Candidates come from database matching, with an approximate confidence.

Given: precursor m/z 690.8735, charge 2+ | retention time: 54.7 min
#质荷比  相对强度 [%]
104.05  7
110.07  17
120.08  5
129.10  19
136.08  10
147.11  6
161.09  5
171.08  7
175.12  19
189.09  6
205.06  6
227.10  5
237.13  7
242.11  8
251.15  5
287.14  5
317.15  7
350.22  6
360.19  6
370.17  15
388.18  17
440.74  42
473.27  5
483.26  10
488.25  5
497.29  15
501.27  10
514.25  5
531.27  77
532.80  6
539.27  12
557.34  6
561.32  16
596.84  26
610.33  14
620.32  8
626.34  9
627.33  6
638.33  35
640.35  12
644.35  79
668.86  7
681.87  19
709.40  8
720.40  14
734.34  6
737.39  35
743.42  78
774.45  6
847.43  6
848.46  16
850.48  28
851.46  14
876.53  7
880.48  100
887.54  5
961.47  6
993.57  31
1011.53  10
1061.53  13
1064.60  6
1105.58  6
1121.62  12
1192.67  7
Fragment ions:
- 175.12: y1
- 531.27: y4
- 644.35: y5
- 743.42: y6
- 880.48: y7
- 440.74: y7^2+
- 993.57: y8
- 497.29: y8^2+
- 1064.60: y9
- 532.80: y9^2+
- 1121.62: y10
- 561.32: y10^2+
- 1192.67: y11
- 596.84: y11^2+
- 640.35: y12^2+
- 189.09: b2
- 317.15: b4
- 388.18: b5
- 501.27: b6
- 638.33: b7
- 737.39: b8
- 850.48: b9
- 514.25: y4-NH3
- 627.33: y5-NH3
- 171.08: b2-H2O
- 242.11: b3-H2O
- 370.17: b5-H2O
- 483.26: b6-H2O
- 620.32: b7-H2O
- 161.09: a2
- 360.19: a5
- 473.27: a6
- 610.33: a7
- 709.40: a8
- 681.87: precursor-H2O^2+
- 251.15: int LH
- 287.14: int SAGA
- 350.22: int LHV
- 110.07: immonium H
Top hit: TSAGALHVLPVC[+57.0215]R (prob. 99%)
Elemental formula: C59H101N19O17S
Monoisotopic mass: 1379.7344 Da
Precursor mass error: -1.4 ppm
Observed mass: 1379.732 Da
Probably mixed in: VGNTYQYTPAIR, 2+, precursor 691.86. Ions: y5 557.34, y6 720.40, y7 848.46, y8 1011.53

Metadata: Protease for the digest: trypsin. Instrument and fragmentation method: Orbitrap Exploris 480, HCD.